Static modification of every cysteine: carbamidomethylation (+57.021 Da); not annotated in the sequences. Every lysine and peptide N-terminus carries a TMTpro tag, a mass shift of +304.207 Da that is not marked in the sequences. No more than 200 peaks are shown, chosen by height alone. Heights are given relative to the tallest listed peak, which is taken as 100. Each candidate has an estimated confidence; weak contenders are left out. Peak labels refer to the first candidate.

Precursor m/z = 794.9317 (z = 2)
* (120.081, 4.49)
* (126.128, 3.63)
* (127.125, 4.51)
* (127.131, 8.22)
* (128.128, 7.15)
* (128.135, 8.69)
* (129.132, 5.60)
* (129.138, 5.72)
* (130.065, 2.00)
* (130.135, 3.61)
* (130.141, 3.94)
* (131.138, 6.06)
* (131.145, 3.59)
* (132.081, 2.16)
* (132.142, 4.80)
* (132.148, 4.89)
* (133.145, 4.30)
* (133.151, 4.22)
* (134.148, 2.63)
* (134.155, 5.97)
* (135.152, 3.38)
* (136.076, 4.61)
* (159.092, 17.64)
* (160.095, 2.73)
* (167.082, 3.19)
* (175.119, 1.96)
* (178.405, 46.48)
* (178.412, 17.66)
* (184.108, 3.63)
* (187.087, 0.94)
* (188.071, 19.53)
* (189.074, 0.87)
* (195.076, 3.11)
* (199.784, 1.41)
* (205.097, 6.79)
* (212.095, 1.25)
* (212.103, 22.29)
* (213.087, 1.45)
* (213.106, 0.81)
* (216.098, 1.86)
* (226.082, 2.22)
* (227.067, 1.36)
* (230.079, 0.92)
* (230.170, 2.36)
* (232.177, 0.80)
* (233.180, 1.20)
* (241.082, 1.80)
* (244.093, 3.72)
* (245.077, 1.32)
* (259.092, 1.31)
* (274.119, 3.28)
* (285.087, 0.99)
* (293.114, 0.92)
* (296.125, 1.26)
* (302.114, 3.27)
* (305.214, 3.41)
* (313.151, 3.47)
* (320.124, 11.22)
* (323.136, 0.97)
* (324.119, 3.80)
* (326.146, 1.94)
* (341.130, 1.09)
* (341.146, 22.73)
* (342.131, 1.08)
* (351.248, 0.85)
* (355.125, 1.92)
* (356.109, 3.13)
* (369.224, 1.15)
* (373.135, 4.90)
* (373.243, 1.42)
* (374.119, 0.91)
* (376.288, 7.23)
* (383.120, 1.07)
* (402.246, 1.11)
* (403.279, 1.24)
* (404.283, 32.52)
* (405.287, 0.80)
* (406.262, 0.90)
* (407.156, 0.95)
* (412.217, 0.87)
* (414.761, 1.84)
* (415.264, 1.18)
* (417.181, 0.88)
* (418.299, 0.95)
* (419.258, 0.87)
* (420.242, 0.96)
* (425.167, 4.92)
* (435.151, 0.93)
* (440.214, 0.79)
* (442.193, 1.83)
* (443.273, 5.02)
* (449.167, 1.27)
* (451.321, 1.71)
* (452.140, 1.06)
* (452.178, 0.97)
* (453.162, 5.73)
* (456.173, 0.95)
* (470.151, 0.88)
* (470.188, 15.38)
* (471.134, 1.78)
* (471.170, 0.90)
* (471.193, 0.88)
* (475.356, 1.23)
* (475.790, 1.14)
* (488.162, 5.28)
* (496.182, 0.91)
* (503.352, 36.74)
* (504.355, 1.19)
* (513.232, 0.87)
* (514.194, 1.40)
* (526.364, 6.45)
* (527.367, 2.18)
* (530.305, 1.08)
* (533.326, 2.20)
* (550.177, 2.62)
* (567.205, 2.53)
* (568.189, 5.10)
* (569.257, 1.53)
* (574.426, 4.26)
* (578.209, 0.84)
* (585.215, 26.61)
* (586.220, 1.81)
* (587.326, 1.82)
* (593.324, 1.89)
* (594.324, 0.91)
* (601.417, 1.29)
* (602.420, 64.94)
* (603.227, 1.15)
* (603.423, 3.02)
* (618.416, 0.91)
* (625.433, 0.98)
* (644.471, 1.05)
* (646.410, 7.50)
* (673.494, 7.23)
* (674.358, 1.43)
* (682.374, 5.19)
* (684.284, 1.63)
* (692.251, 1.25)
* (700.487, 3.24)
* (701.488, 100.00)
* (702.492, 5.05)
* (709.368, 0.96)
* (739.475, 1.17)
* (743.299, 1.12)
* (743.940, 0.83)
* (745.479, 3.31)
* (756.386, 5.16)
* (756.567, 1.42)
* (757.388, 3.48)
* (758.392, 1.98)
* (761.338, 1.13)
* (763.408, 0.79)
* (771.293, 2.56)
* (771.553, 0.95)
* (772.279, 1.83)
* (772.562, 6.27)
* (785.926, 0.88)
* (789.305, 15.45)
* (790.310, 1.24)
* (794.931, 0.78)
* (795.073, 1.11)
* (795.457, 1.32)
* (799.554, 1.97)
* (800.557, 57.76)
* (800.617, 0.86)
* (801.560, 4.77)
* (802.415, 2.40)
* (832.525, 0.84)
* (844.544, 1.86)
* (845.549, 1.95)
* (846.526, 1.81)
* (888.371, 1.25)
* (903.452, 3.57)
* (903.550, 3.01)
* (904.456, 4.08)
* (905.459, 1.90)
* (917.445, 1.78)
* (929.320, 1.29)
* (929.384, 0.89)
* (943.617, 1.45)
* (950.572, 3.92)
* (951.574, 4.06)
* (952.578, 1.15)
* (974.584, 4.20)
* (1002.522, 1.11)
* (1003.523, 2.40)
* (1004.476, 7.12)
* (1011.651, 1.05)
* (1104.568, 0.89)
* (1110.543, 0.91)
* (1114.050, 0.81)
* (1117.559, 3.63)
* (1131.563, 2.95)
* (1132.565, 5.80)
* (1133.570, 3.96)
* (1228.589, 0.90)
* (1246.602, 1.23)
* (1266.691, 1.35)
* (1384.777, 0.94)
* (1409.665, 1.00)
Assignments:
126.128,reporter ion
127.125,reporter ion
127.131,reporter ion
128.128,reporter ion
128.135,reporter ion
129.132,reporter ion
129.138,reporter ion
130.135,reporter ion
130.141,reporter ion
131.138,reporter ion
131.145,reporter ion
132.142,reporter ion
132.148,reporter ion
133.145,reporter ion
133.151,reporter ion
134.148,reporter ion
134.155,reporter ion
135.152,reporter ion
159.092,Imm-W
160.095,Imm-W iso1
184.108,int PN-CO
187.087,y1-H2O
205.097,y1
212.103,int PN
213.106,int PN iso1
216.098,int NE-CO
226.082,int NE-H2O
227.067,int ED-H2O
241.082,int EE-H2O
244.093,int NE
245.077,int ED
259.092,int EE
302.114,y2-H2O
305.214,whole tag
320.124,y2
323.136,int PNE-H2O
341.146,int PNE
355.125,int NEE-H2O
356.109,int EED-H2O
373.135,int NEE
374.119,int EED
376.288,a1
404.283,b1
405.287,b1 iso1
440.214,int VPNE
449.167,y3
470.188,int PNEE
471.193,int PNEE iso1
475.356,a2
488.162,int NEED
503.352,b2
504.355,b2 iso1
574.426,a3
578.209,y4
585.215,int PNEED
586.220,int PNEED iso1
602.420,b3
603.423,b3 iso1
673.494,a4
692.251,y5
701.488,b4
702.492,b4 iso1
771.293,y6-H2O
772.279,y6-NH3
772.562,a5
785.926,precursor-H2O²⁺
789.305,y6
790.310,y6 iso1
794.931,precursor²⁺
800.557,b5
801.560,b5 iso1
888.371,y7
1011.651,b7
1384.777,b10
Candidate: VVVVVPNEEDW
Certainty: firm
Alternatives: none in contention
PTMs: only the fixed ones
Monoisotopic mass: 1587.8469 Da
Precursor error: +1.2 ppm
Bonds covered: 10 of 10
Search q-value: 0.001
Source protein: Heterogeneous nuclear ribonucleoprotein U-like protein 2 (HNRNPUL2, Q1KMD3)
Position in protein: 559-569
Peptide ends: one end was not made by the enzyme
Residues whose order the peaks leave open: none

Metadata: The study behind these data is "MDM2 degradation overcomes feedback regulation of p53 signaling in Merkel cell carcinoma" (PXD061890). This sample is of Homo sapiens origin. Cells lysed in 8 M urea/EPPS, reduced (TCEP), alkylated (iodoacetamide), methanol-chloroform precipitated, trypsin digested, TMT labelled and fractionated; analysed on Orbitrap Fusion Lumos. The protease here was trypsin. The spectra come from Orbitrap Fusion Lumos, and fragmentation was by HCD.